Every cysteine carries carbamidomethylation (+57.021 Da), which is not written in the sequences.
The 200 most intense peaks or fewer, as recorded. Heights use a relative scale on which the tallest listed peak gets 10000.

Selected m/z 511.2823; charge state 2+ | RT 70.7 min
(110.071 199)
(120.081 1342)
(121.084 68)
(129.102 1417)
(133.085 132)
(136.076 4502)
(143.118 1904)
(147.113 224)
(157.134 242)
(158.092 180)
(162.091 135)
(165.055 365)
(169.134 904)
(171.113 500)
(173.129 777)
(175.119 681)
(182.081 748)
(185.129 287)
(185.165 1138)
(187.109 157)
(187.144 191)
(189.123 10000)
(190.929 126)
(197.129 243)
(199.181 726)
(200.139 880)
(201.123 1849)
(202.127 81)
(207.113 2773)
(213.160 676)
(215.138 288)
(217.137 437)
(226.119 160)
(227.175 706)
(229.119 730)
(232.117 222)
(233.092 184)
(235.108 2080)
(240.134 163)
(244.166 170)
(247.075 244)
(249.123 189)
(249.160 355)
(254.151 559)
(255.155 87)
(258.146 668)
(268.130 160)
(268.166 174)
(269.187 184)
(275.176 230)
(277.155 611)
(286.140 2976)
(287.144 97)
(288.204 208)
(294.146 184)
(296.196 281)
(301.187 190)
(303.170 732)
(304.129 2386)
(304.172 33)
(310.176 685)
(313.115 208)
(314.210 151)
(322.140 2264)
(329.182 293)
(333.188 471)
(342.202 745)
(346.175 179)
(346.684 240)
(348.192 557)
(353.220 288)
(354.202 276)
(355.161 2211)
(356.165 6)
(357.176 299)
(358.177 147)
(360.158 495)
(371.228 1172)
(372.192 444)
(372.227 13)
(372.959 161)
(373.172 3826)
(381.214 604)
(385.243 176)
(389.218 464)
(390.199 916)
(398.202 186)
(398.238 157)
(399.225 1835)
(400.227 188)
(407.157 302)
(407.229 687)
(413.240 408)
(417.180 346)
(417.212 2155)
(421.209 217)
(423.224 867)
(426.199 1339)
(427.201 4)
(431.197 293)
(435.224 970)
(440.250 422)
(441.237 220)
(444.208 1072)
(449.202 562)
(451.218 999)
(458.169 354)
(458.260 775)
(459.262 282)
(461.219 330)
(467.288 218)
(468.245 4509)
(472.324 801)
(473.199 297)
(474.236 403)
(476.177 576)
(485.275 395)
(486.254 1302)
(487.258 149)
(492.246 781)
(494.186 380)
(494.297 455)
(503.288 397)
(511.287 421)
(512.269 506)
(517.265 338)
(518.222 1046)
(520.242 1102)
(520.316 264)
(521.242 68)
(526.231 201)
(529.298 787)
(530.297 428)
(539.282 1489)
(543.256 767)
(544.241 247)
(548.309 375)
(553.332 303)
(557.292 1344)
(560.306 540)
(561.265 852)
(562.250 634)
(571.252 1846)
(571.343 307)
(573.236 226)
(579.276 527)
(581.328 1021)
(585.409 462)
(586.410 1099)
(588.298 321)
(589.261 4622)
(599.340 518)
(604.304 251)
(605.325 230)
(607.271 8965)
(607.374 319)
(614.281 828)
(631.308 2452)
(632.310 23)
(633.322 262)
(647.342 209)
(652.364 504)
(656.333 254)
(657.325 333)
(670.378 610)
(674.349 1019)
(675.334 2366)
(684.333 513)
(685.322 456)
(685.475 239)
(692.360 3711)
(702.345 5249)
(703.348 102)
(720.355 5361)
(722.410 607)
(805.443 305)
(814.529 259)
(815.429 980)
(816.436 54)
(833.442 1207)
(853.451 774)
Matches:
#1 YASIGDIIVA (confidence 99%)
Modified residues: none | Calculated monoisotopic mass: 1020.5492 Da | Backbone bonds with an ion: 7 of 9 | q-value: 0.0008 | Precursor neutral mass: 1020.550 Da | Termini: one end was not made by the enzyme
Fragment ions: 136.08: imm(Y), 171.11: y2-H2O, 173.13: internal SI-CO, 185.17: internal IV-CO, 189.12: y2, 199.18: internal II-CO, 201.12: internal SI, 202.13: internal SI 13C, 207.11: a2, 213.16: internal IV, 227.18: internal II, 229.12: internal DI, 235.11: b2, 240.13: internal SIG-H2O, 258.15: internal SIG, 286.14: internal IGD, 287.14: internal IGD 13C, 294.15: a3, 304.13: b3-H2O, 322.14: b3, 329.18: internal ASIG, 342.20: internal DII, 373.17: internal SIGD, 399.23: internal IGDI, 400.23: internal IGDI 13C, 407.23: a4, 417.21: b4-H2O, 435.22: b4, 474.24: b5-H2O, 492.25: b5, 579.28: a6, 589.26: b6-H2O, 607.27: b6, 692.36: a7, 702.35: b7-H2O, 703.35: b7-H2O 13C, 720.36: b7, 805.44: a8, 815.43: b8-H2O, 816.44: b8-H2O 13C, 833.44: b8

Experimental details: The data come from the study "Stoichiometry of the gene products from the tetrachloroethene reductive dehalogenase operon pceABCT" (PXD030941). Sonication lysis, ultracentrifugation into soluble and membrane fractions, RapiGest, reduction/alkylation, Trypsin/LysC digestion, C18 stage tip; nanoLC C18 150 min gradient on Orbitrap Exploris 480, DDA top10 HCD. Cleaved with trypsin. Data were collected on Orbitrap Exploris 480.